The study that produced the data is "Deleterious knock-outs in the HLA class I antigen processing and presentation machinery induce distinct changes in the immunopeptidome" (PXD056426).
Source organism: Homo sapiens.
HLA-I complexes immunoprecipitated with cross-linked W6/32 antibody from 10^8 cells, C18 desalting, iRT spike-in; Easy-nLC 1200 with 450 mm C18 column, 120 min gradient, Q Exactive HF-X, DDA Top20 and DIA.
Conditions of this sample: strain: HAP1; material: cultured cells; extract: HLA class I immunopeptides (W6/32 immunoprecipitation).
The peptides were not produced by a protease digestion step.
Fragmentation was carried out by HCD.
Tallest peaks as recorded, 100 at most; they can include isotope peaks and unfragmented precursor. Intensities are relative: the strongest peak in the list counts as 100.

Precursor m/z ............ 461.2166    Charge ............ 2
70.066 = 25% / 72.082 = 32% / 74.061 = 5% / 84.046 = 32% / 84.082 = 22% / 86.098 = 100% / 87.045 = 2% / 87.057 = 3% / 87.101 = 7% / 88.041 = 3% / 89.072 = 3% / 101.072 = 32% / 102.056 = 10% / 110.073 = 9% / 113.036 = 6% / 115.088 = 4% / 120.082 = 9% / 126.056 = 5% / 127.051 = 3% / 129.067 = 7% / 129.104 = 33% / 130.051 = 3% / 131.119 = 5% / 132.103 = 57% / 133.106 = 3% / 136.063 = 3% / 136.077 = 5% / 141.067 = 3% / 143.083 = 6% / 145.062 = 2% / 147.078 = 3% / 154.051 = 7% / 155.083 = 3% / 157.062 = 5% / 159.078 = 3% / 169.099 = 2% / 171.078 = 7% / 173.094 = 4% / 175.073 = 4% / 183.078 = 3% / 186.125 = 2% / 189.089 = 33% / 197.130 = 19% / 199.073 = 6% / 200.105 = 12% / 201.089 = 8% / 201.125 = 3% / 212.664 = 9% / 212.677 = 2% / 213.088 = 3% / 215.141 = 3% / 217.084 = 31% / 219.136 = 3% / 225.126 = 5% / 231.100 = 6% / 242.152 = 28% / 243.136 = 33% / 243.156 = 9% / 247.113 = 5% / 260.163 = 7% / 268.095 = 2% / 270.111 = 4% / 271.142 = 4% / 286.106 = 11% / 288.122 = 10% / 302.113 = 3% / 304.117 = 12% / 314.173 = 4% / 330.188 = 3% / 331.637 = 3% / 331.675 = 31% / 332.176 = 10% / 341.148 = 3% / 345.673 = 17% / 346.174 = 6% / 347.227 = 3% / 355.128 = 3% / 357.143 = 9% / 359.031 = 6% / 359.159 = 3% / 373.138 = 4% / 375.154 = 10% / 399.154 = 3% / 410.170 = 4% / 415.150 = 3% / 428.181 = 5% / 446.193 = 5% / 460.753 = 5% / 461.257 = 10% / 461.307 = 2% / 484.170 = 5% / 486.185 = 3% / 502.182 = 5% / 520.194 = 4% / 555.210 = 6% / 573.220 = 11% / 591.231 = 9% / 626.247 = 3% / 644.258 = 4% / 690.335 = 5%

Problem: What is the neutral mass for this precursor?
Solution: That works out to 920.419 Da: (m/z − 1.00728) × 2.

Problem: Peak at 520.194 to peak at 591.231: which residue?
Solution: They sit 71.037 apart, and that matches alanine (A) (residue mass 71.037).

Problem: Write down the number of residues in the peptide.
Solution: It contains 9 residues.

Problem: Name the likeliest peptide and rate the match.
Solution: {"SESSEAAQL": "99%"}

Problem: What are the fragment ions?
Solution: 132.10 = y1+ | 260.16 = y2+ | 217.08 = b2+ | 304.12 = b3+ | 520.19 = b5+ | 591.23 = b6+ | 242.15 = y2-H2O+ | 243.14 = y2-NH3+ | 314.17 = y3-NH3+ | 199.07 = b2-H2O+ | 286.11 = b3-H2O+ | 373.14 = b4-H2O+ | 502.18 = b5-H2O+ | 573.22 = b6-H2O+ | 644.26 = b7-H2O+ | 189.09 = a2+ | 270.11 = internal SEA-H2O | 271.14 = internal AAQ | 288.12 = internal SEA | 359.16 = internal SEAA | 375.15 = internal SSEA | 84.05 = E-H2O immonium | 86.10 = L/I immonium | 101.07 = Q immonium | 102.06 = E immonium | 87.10 = L/I immonium iso1 | 133.11 = y1+ iso1 | 243.16 = y2-H2O+ iso1

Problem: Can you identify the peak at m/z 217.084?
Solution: m/z 217.084 is assigned as b2+, that is, the first 2 residues (SE), charge 1+.

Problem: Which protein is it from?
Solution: Wings apart-like protein homolog (WAPL, Q7Z5K2), residues 98 to 106.

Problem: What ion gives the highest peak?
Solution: m/z: 86.098 | Ion: L/I immonium | Description: the immonium ion of leucine or isoleucine

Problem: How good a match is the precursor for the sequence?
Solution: The m/z calculates to 461.2116, so the error is +10.8 ppm.